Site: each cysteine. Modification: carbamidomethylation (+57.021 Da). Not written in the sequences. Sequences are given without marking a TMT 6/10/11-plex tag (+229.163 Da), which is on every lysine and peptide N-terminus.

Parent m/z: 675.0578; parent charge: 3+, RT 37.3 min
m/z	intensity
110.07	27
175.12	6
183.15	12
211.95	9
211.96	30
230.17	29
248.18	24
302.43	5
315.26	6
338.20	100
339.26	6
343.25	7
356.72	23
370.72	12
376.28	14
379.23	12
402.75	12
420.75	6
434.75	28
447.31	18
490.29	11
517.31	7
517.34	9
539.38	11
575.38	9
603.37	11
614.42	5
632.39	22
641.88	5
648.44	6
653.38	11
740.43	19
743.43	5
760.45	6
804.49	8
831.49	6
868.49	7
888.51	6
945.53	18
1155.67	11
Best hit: IM[+15.9949]IHQPLGGAQGQAK - 0.99
Formula: C83[13C]8H153N23[15N]2O24S
Theoretical neutral mass: 2022.1450 Da
Error: +3.2 ppm
Share of listed intensity explained: 51%
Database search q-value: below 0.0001
From protein: ATP-dependent Clp protease proteolytic subunit 1 (clpP1, P54415)
Protein's organism: Synechococcus elongatus
Order not fixed by the main ion series: P6-L7
Identified fragments:
* 110.07 = imm H
* 230.17 = whole tag
* 315.26 = a1
* 343.25 = b1
* 370.72 = b4++
* 376.28 = y1
* 434.75 = b5++
* 447.31 = y2
* 490.29 = b2
* 539.38 = b3-CH4SO
* 575.38 = y3
* 603.37 = b3
* 632.39 = y4
* 740.43 = b4
* 743.43 = y5-NH3
* 760.45 = y5
* 804.49 = b5-CH4SO
* 831.49 = y6
* 868.49 = b5
* 888.51 = y7
* 945.53 = y8
* 1155.67 = y10

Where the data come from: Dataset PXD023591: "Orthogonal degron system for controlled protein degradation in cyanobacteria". Species of origin: Synechococcus elongatus PCC 7942 = FACHB-805. Experimental condition: strain: PCC 7942; method: TMT labelling, nanoLC-MS/MS Q Exactive HF-X, HCD DDA; mixed conditions: uninduced, 2 h induced, 4 h induced degron system (3 replicates each). The protein sample was treated with trypsin for digestion.